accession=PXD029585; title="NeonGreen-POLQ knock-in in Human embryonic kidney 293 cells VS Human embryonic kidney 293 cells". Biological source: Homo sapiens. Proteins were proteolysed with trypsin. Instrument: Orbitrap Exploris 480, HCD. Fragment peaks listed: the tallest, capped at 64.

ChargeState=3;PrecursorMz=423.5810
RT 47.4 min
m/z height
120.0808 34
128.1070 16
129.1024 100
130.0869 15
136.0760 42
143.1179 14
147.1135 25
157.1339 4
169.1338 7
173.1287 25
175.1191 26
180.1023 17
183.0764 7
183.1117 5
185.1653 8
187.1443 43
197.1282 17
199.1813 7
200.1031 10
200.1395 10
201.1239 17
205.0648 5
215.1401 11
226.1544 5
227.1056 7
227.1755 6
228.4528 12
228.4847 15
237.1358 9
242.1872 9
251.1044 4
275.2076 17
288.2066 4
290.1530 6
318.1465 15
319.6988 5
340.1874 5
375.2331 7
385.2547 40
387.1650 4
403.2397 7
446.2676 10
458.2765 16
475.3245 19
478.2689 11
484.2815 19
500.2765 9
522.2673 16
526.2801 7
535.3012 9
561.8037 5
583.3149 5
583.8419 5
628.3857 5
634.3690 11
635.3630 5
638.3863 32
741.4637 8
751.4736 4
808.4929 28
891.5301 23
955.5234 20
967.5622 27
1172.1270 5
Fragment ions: 129.10 is y1-H2O; 130.09 is y1-NH3; 136.08 is Y immonium; 147.11 is y1; 173.13 is a2; 183.11 is b2-H2O; 201.12 is b2; 275.21 is y2; 318.15 is int. IM[Oxidation]G; 319.70 is y5²⁺; 446.27 is y8-CH4SO²⁺; 475.32 is y4; 478.27 is y8²⁺; 638.39 is y5; 751.47 is y6; 808.49 is y7; 891.53 is y8-CH4SO; 955.52 is y8
Possible peptides:
* VTIM[Oxidation]GIYSIKK (prob. 0.99)
Precursor mass error: +0.1 ppm
Intensity explained: 44%
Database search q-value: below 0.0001
Source protein: DNA replication licensing factor MCM5 (MCM5, P33992)
Taxon: Homo sapiens
Neutral mass: 1267.721 Da
Order not shown by the fragments: V1-T2, S8-I9